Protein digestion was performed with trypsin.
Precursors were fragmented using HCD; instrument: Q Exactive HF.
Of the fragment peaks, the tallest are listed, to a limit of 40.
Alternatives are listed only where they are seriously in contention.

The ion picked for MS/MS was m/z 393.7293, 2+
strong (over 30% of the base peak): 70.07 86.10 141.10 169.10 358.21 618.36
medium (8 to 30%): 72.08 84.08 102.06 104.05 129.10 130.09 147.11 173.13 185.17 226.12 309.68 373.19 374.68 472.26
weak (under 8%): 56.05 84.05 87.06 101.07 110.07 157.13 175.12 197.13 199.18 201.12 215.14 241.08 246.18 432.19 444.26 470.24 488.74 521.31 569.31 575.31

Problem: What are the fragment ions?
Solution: 70.07: P immonium; 72.08: V immonium; 84.05: Q-17 immonium; 84.08: K-17 immonium; 101.07: Q immonium; 129.10: y(1)-18; 130.09: y(1)-17; 141.10: a(2); 147.11: y(1); 169.10: b(2); 226.12: int PQ; 246.18: y(2); 309.68: y(5)^2+; 358.21: y(6)^2+; 373.19: int PQF; 470.24: int PPQF; 472.26: int PQFV; 521.31: y(4); 569.31: int PPQFV; 618.36: y(5)

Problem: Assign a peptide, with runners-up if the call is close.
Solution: APPQFVK
Confidence in the match: 0.99

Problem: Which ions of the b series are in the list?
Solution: b2.

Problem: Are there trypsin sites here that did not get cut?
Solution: No missed cleavages.

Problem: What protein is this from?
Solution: Titin (Ttn, A2ASS6), residues 8378 to 8384.